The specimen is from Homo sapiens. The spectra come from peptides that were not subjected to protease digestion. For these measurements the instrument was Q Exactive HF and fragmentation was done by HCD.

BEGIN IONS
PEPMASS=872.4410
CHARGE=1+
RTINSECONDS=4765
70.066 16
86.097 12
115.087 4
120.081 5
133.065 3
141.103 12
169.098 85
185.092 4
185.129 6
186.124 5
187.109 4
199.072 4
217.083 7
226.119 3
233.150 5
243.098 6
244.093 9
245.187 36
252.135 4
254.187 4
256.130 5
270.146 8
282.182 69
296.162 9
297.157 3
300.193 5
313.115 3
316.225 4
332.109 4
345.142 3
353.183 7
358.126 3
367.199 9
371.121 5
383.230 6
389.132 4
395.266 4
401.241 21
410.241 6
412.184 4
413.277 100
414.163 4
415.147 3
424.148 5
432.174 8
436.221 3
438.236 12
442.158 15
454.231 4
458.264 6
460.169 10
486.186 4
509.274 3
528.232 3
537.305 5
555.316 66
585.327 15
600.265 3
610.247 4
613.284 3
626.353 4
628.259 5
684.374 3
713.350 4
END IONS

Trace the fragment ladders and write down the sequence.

The neutral mass is 871.434 Da for the 1+ precursor at m/z 872.4410.

Stepping through the y ions from the C-terminus, beginning from water plus a proton (19.018):
y2 245.187: +226.169 = perhaps L/I + L/I
y3 316.225: +71.038 = A
y4 413.277: +97.052 = P
From the last y ion up to MH+: 459.16 = an unassigned stretch

b-ion series, N-terminus onward, starting at 1.007 (a proton):
b2 217.083: +216.076 = a gap that fits C + L/I, or D + T, or E + S (order open)
b3 332.109: +115.026 = D
b4 389.132: +57.023 = G
b5 460.169: +71.037 = A
b7 628.259: +168.090 = a gap that fits A + P (order open)
MH+ minus water minus the last b ion: 226.17 = perhaps L/I + L/I

That gives [216.076 Da]DGAPA[226.169 Da]; these steps do not settle the rest.

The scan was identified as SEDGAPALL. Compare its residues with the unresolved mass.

The gap of 216.076 is SE, calculated 216.075.
The gap of 226.169 is LL, calculated 226.168.
Calculated mass 871.429 Da; observed 871.434 Da.

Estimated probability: 99%
Labelled peaks:
| m/z | ion |
|---|---|
| 70.066 | imm(P) |
| 86.097 | imm(L/I) |
| 217.083 | b2 |
| 226.119 | internal GAP |
| 244.093 | internal DGA |
| 245.187 | y2 |
| 282.182 | internal PAL |
| 297.157 | internal GAPA |
| 316.225 | y3 |
| 332.109 | b3 |
| 371.121 | b4-18 |
| 389.132 | b4 |
| 395.266 | y4-18 |
| 413.277 | y4 |
| 432.174 | a5 |
| 442.158 | b5-18 |
| 460.169 | b5 |
| 600.265 | a7 |
| 610.247 | b7-18 |
| 628.259 | b7 |